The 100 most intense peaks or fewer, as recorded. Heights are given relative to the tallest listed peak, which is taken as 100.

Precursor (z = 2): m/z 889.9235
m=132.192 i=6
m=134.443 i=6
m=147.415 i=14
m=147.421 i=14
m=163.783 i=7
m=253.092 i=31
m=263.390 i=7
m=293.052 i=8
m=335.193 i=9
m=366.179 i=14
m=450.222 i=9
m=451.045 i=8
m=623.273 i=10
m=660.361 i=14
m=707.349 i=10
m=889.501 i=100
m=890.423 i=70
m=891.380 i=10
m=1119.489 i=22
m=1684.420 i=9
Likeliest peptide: DHIQEHMEVPIDTSK - 90%
PTMs: none | Elemental formula: C75H119N21O27S | Precursor error: +1.1 ppm | Share of listed intensity explained: 32%
Ions assigned:
- b(2)+, 253.092
- b(9)+, 1119.489
- y(6)+, 660.361
- b(3)+, 366.179
- b(5)+, 623.273
- y(12)++, 707.349
- y(3)+, 335.193
- y(4)+, 450.222

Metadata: The study covers Spodoptera frugiperda and Trichoplusia ni. The sample: strain: High Five; material: cells; extract: tryptic peptides, high pH reversed-phase prefractionated; method: MaxQuant Andromeda peak list, HCD FTMS. Proteolysis was carried out with trypsin. Multiply charged fragments may be listed at their singly charged m/z, since the data were charge-deconvoluted.